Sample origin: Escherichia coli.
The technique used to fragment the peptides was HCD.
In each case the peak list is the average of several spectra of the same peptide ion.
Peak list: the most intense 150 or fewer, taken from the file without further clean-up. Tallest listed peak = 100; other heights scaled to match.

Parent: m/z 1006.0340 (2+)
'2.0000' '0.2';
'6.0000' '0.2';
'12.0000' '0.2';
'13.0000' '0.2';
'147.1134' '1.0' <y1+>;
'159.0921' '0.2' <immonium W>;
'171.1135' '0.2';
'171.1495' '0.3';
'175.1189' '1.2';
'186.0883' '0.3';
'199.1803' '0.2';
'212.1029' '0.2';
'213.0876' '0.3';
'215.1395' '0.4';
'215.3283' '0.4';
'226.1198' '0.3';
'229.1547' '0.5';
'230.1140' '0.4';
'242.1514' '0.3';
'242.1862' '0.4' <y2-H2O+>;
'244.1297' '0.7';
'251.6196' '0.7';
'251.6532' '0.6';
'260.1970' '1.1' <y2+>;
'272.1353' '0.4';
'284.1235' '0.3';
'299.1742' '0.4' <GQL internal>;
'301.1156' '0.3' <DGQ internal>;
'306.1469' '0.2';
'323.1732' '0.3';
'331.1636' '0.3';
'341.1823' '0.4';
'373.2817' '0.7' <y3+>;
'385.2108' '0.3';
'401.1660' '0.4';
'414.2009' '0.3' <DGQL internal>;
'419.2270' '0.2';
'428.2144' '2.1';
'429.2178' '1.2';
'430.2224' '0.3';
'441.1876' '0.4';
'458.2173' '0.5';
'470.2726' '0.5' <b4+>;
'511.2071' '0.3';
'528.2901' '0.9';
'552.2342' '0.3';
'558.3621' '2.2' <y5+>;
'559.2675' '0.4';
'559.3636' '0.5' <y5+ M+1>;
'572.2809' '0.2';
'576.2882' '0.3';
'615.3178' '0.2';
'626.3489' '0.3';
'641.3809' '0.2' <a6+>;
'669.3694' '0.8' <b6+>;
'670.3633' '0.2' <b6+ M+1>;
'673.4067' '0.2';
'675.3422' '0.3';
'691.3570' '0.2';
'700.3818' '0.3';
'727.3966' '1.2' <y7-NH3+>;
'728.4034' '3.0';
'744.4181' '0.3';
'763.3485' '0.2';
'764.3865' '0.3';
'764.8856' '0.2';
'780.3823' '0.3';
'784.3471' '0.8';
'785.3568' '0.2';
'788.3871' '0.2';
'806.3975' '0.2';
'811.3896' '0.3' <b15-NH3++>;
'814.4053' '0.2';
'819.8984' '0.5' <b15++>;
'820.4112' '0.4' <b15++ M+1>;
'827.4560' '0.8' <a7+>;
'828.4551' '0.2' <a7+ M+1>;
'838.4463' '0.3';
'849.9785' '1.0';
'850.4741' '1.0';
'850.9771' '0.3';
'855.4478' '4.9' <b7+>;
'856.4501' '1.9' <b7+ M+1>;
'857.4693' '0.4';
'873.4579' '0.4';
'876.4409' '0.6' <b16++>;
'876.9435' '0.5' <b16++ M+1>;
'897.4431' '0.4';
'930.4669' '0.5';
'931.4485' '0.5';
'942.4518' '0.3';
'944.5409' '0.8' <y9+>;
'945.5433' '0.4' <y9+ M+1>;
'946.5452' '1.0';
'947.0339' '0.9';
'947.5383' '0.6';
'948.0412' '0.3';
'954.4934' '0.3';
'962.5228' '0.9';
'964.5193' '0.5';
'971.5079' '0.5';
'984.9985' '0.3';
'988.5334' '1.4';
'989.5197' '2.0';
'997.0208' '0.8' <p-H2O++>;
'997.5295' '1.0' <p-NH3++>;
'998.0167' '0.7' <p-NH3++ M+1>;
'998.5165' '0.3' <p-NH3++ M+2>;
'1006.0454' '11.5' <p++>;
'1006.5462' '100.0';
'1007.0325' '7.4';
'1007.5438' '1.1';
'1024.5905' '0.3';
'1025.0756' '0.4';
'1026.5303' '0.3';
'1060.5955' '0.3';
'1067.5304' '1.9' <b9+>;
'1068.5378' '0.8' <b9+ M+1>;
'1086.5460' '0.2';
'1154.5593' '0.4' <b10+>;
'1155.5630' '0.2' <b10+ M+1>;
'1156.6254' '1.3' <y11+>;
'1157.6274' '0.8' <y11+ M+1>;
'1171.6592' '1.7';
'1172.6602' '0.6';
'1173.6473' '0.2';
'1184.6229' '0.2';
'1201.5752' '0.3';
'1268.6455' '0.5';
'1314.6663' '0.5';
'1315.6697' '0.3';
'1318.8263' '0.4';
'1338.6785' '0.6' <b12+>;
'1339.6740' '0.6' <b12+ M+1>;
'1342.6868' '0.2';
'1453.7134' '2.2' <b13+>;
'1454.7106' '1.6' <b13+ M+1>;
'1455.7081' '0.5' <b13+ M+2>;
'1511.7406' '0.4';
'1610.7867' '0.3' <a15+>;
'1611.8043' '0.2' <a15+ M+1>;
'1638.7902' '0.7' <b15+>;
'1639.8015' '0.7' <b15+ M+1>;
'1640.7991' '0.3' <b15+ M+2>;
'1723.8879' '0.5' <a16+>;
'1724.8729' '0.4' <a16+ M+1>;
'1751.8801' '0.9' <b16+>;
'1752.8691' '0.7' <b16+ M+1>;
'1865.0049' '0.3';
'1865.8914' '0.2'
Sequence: ARLEQAWPDSLADGQLIK
Probability correct: 0.99
Modified residues: none
Explained intensity: 25%
Bond coverage: 10 of 17
Protein's organism: Escherichia coli
Residues the ladder does not order: A1-E4, Q5-A6, P8-D9, L11-A12, G14-Q15